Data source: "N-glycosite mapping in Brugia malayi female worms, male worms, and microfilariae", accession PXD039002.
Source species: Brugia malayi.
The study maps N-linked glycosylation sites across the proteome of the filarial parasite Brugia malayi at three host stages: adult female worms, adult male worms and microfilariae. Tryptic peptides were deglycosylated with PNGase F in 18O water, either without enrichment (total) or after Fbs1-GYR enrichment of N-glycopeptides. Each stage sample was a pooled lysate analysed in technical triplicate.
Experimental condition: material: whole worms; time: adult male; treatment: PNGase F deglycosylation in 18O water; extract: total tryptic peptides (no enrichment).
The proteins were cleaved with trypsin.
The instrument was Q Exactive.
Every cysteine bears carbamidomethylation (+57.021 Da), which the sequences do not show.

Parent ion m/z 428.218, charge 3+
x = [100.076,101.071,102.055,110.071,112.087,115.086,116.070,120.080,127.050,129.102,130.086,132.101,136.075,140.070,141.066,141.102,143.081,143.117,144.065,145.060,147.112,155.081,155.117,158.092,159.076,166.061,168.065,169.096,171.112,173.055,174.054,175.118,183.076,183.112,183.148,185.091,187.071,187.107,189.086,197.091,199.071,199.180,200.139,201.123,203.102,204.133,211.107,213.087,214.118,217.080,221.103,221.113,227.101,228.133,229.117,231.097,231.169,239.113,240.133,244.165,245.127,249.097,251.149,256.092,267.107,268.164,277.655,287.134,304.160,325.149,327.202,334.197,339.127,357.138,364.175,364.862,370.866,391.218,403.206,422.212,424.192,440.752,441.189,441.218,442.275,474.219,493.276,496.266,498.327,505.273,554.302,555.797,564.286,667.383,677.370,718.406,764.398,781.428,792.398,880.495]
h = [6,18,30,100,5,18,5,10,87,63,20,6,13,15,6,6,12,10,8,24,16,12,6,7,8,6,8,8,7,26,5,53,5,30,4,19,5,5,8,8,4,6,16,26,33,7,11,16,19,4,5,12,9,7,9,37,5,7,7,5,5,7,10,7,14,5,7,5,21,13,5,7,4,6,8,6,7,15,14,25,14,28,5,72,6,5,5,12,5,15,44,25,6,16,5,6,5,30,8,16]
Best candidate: GDTEVNLLHER, 0.99
Formula: C53H87N17O20; Backbone bonds with an ion: 9 of 10; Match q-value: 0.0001
Fragment ions:
175.12	y1
304.16	y2
441.22	y3
221.11	y3^2+
554.30	y4
277.66	y4^2+
667.38	y5
334.20	y5^2+
781.43	y6
391.22	y6^2+
880.50	y7
440.75	y7^2+
505.27	y8^2+
555.80	y9^2+
370.87	y9^3+
173.06	b2
158.09	y1-NH3
287.13	y2-NH3
424.19	y3-NH3
764.40	y6-NH3
496.27	y8-H2O^2+
256.09	b3-H2O
145.06	a2
422.21	precursor-H2O^3+
327.20	internal VNL
493.28	internal LLHE
102.06	immonium E
110.07	immonium H
112.09	immonium R-NH3